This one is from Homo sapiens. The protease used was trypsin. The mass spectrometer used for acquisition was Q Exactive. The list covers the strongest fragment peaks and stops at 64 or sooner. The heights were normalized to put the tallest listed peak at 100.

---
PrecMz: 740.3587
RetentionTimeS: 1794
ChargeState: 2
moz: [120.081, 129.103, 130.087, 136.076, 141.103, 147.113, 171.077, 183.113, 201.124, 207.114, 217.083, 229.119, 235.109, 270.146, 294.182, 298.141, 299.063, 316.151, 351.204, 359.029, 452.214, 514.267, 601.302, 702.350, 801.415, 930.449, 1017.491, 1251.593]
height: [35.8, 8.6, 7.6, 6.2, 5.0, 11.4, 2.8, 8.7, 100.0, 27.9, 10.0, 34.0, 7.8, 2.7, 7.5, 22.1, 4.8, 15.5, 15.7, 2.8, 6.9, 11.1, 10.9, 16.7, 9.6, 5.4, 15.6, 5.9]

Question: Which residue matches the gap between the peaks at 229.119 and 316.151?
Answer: Between the peaks lies a gap of 87.032, matching serine (S), for which the residue mass is 87.032.

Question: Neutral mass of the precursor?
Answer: The value is 1478.703 Da, the product of (m/z − 1.00728) and 2.

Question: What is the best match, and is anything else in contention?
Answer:
1. DLSFSEVTSYGFK - 99%

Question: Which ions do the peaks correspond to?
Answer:
201.124 → a2
120.081 → immonium F
229.119 → b2
207.114 → internal SF-CO
298.141 → b3-H2O
702.350 → y6
351.204 → y3
1017.491 → y9
316.151 → b3
147.113 → y1
514.267 → y4
601.302 → y5
217.083 → internal SE
801.415 → y7
129.103 → y1-H2O
235.109 → internal SF
130.087 → y1-NH3
294.182 → y2
136.076 → immonium Y
1251.593 → y11

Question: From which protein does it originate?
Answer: Collagen alpha-1(XII) chain (COL12A1, Q99715), residues 637 to 649.

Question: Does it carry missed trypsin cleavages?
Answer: None present.

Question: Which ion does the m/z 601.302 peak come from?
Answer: The signal at m/z 601.302 is annotated y5: the last 5 residues (SYGFK), charge 1+.

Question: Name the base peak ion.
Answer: Assignment for m/z 201.124: a2, i.e. the first 2 residues (DL), charge 1+, minus CO.